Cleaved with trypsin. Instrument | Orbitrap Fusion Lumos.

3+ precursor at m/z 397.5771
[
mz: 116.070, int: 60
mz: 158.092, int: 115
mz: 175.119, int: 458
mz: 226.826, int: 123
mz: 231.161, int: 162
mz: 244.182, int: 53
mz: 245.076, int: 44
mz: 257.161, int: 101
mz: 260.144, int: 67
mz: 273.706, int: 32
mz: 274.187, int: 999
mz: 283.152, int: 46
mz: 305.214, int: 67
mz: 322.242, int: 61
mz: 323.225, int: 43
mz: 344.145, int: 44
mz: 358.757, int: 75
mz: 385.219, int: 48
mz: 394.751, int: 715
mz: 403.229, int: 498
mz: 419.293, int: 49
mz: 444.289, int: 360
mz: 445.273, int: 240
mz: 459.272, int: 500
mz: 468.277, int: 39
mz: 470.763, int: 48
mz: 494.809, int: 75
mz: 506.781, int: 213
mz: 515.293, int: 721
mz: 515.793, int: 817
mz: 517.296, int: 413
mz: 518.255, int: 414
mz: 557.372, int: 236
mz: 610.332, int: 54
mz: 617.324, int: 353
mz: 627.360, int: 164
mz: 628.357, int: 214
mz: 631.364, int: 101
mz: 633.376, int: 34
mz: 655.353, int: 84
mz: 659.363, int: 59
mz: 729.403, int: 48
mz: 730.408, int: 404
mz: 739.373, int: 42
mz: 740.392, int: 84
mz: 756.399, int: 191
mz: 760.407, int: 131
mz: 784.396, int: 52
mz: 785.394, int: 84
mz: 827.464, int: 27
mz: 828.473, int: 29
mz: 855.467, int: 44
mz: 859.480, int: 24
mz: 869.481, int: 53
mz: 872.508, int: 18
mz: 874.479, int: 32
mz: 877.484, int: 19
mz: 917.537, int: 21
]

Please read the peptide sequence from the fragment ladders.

The precursor, m/z 397.5771 with charge state 3+, has neutral mass 1189.709 Da.

The y-ion series, read from the C-terminus, with a start of 19.018 (water plus a proton):
y1 175.119: +156.101 = R
y2 274.187: +99.068 = V
y3 403.229: +129.042 = E
y4 518.255: +115.026 = D
y5 617.324: +99.069 = V
y6 730.408: +113.084 = L/I
Mass difference, last y ion to MH+: 460.31 = R with the terminal +304.21

Peptide match [TMTpro]-RIVDEVR; calc. mass 1189.710 Da. The steps do not tell L from I, so the letters chosen there are not shown by the ladders.

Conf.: 0.99
Annotated peaks: 175.119 (y1), 274.187 (y2), 403.229 (y3), 518.255 (y4), 617.324 (y5), 730.408 (y6), 231.161 (b1++), 394.751 (b4++), 917.537 (b5), 459.272 (b5++), 158.092 (y1-NH3), 257.161 (y2-NH3), 385.219 (y3-H2O), 557.372 (b2-NH3), 245.076 (internal DE), 344.145 (internal VDE), 305.214 (cleaved tag)